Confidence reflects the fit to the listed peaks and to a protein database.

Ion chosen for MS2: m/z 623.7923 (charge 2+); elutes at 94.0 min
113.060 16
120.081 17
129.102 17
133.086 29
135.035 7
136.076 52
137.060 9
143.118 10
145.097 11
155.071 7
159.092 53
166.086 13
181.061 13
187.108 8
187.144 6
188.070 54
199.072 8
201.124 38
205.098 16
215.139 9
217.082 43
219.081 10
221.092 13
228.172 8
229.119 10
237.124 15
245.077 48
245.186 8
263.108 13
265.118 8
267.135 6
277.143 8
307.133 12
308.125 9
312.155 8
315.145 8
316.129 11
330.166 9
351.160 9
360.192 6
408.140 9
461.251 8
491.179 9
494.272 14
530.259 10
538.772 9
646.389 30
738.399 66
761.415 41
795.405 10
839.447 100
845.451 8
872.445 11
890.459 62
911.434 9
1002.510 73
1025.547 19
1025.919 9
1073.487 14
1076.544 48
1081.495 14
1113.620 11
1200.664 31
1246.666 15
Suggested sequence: DEYTLMRATF
Assignment confidence: high
Close rivals: none
Modified residues: none
Molecular formula: C55H83N13O18S
Calculated mass: 1245.5700 Da
Precursor error: +0.1 ppm
Share of listed intensity explained: 36%
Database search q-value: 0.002
From protein: Insulin receptor substrate 2 (IRS2, Q9Y4H2)
Residues: 596-605
Stretches of unproven order: D1-E2, L5-M6, R7-A8
Assigned peaks:
  120.081 imm F
  136.076 imm Y
  166.086 y1
  217.082 a2
  245.077 b2
  267.135 y2
  408.140 b3
  491.179 b4-H2O
  494.272 y4
  738.399 y6
  839.447 y7
  1002.510 y8
  1081.495 b9

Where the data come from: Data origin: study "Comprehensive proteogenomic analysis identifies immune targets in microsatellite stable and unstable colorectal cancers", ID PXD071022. Origin (species): Homo sapiens. The sample: material: primary tumor tissue (large intestine); clinical group: colorectal adenocarcinoma; extract: HLA class I peptides (W6/32 immunoprecipitation). No digest: the peptides were measured without adding a protease. Data acquired on Orbitrap Ascend.